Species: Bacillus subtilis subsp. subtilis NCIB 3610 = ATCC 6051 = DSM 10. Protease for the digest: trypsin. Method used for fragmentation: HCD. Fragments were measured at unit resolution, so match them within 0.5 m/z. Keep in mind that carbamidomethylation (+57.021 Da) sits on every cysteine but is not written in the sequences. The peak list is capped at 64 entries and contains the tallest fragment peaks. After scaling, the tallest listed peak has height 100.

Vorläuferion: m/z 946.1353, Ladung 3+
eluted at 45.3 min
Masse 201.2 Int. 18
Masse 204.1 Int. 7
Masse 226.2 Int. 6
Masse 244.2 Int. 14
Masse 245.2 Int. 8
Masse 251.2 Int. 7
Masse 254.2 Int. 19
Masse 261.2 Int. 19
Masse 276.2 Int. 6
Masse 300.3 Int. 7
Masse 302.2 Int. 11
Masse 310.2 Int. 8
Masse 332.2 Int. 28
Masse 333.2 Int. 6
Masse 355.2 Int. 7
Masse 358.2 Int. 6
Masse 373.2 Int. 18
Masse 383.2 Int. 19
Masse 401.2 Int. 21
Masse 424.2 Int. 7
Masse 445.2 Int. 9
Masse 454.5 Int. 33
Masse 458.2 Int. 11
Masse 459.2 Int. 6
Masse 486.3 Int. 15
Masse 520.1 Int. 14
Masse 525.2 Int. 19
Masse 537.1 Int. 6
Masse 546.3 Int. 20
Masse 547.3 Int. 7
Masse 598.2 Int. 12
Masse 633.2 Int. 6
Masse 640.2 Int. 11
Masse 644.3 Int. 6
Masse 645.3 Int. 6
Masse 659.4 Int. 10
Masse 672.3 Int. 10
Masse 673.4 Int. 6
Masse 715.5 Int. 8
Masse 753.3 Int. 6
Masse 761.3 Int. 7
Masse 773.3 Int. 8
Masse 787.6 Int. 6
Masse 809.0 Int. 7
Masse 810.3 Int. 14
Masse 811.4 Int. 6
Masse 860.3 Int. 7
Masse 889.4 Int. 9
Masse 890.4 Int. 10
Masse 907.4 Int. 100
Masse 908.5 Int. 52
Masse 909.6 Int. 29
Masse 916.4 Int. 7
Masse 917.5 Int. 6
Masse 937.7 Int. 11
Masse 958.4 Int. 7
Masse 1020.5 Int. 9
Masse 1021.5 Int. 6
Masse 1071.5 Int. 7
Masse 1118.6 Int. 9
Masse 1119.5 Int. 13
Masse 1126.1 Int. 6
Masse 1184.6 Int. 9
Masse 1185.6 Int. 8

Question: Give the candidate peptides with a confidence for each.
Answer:
  VTAEVSPHHLLLCDEDIPGLDTNYK	99%

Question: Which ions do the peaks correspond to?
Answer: 201.2: b2; 244.2: a3; 254.2: b3-H2O or y4-H2O^2; 310.2: y2; 373.2: a4; 383.2: b4-H2O; 401.2: b4; 424.2: y3; 454.5: y8^2; 525.2: y4; 640.2: y5; 753.3: y6; 761.3: y13-H2O^2; 810.3: y7; 811.4: y7 iso1; 889.4: y8-H2O; 890.4: y8-NH3; 907.4: y8; 908.5: y8 iso1; 958.4: b9; 1020.5: y9; 1021.5: y9 iso1; 1071.5: b10; 1118.6: y10-NH3; 1184.6: b11; 1185.6: b11 iso1